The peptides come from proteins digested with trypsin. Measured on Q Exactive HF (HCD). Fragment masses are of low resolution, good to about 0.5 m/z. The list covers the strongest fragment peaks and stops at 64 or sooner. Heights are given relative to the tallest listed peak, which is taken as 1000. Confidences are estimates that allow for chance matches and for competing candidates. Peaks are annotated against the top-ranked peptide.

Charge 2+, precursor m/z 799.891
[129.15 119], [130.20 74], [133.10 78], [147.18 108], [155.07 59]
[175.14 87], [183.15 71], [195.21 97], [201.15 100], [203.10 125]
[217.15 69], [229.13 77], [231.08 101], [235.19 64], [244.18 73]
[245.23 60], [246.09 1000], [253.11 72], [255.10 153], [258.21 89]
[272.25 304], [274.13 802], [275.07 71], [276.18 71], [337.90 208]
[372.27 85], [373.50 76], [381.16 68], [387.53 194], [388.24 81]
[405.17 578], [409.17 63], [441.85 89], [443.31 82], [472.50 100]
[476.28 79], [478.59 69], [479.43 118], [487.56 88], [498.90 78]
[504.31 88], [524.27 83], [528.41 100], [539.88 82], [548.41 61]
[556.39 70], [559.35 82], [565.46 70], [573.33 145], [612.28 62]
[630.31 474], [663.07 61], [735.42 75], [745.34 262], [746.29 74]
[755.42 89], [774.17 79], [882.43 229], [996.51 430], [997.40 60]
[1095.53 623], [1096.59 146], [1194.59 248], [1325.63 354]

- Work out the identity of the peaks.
  175.14,y1
272.25,y2
559.35,y5
630.31,y6
745.34,y7
882.43,y8
441.85,y8²⁺
996.51,y9
498.90,y9²⁺
1095.53,y10
548.41,y10²⁺
1194.59,y11
1325.63,y12
274.13,b2
405.17,b3
504.31,b4
255.10,y2-NH3
612.28,y6-H2O
133.10,a1
246.09,a2
476.28,a4
746.29,y7 13C
997.40,y9 13C
1096.59,y10 13C

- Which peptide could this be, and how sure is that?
  C(+57.02)IMVVNHDASSIPR, 99%

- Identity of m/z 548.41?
  m/z 548.41, ion y10²⁺, the last 10 residues (VNHDASSIPR), charge 2+.

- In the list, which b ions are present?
  b2, b3 and b4.

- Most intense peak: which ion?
  The identity of the m/z 246.09 peak is a2: the first 2 residues (CI), charge 1+, minus CO.